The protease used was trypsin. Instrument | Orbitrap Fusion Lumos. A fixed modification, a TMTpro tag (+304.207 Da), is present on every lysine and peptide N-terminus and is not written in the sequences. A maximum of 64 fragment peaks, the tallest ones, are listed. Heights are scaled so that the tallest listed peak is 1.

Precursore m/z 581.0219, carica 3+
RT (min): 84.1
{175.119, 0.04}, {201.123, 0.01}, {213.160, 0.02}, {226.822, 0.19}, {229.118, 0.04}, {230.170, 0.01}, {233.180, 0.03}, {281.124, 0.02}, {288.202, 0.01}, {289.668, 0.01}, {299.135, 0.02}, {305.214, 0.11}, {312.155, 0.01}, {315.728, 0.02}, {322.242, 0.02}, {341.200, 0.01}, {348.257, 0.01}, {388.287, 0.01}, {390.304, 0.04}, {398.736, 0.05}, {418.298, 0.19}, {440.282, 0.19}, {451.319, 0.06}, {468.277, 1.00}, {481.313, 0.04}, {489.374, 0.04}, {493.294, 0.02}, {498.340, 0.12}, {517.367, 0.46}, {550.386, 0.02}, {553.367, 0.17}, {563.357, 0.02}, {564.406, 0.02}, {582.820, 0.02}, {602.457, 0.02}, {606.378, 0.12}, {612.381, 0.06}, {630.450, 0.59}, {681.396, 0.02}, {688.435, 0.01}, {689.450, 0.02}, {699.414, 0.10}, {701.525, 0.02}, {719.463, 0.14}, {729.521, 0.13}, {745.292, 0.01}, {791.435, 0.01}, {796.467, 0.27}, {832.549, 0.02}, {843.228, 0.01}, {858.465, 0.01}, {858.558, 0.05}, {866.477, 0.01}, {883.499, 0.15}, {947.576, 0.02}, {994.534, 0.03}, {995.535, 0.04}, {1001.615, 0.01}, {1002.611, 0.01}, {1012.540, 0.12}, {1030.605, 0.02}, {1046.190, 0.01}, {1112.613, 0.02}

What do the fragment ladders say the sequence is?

The 3+ precursor ion, m/z 581.0219, has neutral mass 1740.044 Da.

y series from the C-terminal end, starting value H2O + H+ (19.018):
y1 175.119: +156.101 = R
y2 288.202: +113.083 = L/I
y4 498.340: +210.138 = a gap (could be L/I + P, in either order)
y5 612.381: +114.041 = N
y6 699.414: +87.033 = S
y7 796.467: +97.053 = P
y8 883.499: +87.032 = S
y9 1012.540: +129.041 = E
MH+ exceeds the last y ion by 728.51, corresponding to a gap, not read here

b ions read from the N-terminal end; the starting point is a proton (1.007):
b1 418.298: +417.291 = L/I with the terminal +304.21
b2 517.367: +99.069 = V
b3 630.450: +113.083 = L/I
b4 729.521: +99.071 = V
b5 858.558: +129.037 = E

Putting the steps together: LVLVESPSN(210.138 Da)LR. This is not a full sequence. Read L as L or I.

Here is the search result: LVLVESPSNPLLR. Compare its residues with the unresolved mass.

210.138 Da is PL, whose residues add up to 210.137.
Whole peptide: calculated 1740.047 Da, measured 1740.044.

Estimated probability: 0.99
Annotated peaks: y(1) at 175.119; internal VE-28 at 201.123; internal VL at 213.160; internal VE at 229.118; internal PSN-18 at 281.124; y(2) at 288.202; internal PSN at 299.135; intact tag at 305.214; a(1) at 390.304; y(7)^2 at 398.736; b(1) at 418.298; y(4)-17 at 481.313; a(2) at 489.374; y(4) at 498.340; b(2) at 517.367; a(3) at 602.457; y(5) at 612.381; b(3) at 630.450; y(6) at 699.414; a(4) at 701.525; b(4) at 729.521; y(7) at 796.467; b(5) at 858.558; y(8)-17 at 866.477; y(8) at 883.499; y(9)-18 at 994.534; y(9) at 1012.540